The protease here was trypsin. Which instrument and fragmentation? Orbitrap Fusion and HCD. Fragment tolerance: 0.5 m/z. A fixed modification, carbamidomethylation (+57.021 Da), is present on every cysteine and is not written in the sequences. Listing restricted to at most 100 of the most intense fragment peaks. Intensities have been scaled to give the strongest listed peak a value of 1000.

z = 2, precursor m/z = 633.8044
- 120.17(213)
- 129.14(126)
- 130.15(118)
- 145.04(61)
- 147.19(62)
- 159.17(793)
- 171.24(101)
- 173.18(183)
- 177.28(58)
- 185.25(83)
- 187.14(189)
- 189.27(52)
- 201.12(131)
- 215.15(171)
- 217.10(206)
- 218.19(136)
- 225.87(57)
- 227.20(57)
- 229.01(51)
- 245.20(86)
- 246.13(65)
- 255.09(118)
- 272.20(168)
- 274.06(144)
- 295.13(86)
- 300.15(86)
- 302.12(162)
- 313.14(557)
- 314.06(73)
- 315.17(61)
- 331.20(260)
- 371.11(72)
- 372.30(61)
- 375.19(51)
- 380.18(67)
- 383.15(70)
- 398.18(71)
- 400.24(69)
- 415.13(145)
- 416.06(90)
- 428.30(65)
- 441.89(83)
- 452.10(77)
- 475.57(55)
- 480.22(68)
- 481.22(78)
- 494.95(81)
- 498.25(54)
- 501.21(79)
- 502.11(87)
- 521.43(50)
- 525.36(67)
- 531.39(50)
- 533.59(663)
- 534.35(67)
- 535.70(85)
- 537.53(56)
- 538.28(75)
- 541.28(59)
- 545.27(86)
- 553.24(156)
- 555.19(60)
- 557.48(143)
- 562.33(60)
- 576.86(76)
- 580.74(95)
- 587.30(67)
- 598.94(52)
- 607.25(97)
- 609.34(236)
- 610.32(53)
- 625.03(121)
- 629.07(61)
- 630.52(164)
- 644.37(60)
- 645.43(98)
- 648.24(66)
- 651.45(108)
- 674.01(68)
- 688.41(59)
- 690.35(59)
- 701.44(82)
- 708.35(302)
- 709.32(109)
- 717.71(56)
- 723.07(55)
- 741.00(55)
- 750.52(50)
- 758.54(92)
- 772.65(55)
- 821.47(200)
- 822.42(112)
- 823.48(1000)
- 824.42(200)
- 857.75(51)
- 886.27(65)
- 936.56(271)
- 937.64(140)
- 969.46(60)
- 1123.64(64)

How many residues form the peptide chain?
It has 11 residues.

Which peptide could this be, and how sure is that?
GSWLDVEFDAK
Match confidence: confident

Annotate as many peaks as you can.
immonium F at 120.17, y1-H2O at 129.14, b2 at 145.04, y1 at 147.19, immonium W at 159.17, y2-NH3 at 201.12, y2 at 218.19, b3-H2O at 313.14, b3 at 331.20, y4 at 480.22, b5-H2O at 541.28, y5 at 609.34, y5 iso1 at 610.32, parent-H2O²⁺ at 625.03, y6-H2O at 690.35, y6 at 708.35, y6 iso1 at 709.32, y7 at 823.48, y7 iso1 at 824.42, y8 at 936.56, y8 iso1 at 937.64

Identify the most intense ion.
Peak m/z 823.48 -> y7: the last 7 residues (DVEFDAK), charge 1+.

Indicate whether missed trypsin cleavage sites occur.
Zero missed sites.

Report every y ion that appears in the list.
y1, y2, y4, y5, y6, y7 and y8.

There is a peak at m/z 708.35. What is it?
The peak at m/z 708.35 is assigned to y6, which represents the last 6 residues (VEFDAK), charge 1+.